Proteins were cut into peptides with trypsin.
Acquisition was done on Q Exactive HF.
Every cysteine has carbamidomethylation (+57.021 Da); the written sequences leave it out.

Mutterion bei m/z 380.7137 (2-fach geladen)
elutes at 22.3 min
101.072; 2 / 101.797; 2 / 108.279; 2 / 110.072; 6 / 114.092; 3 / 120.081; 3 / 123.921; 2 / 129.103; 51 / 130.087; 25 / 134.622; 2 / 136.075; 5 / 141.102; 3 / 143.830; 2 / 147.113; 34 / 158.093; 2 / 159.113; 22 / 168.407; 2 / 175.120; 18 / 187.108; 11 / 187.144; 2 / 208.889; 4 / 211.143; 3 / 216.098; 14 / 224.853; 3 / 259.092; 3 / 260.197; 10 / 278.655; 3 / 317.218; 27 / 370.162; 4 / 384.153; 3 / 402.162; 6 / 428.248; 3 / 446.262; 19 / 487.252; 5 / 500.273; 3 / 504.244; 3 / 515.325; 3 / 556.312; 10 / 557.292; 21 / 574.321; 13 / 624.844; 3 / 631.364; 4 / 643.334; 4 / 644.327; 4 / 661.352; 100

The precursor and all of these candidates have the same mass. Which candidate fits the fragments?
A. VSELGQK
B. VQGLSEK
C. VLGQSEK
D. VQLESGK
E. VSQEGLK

It's E: VSQEGLK.

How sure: 0.99
Annotation: {"147.11": "y1", "260.20": "y2", "317.22": "y3", "446.26": "y4", "574.32": "y5", "661.35": "y6", "187.11": "b2", "129.10": "y1-H2O", "130.09": "y1-NH3", "428.25": "y4-H2O", "556.31": "y5-H2O", "557.29": "y5-NH3", "278.66": "y5-H2O^2", "644.33": "y6-NH3", "159.11": "a2", "216.10": "int. SQ", "402.16": "int. SQEG", "101.07": "imm(Q)"}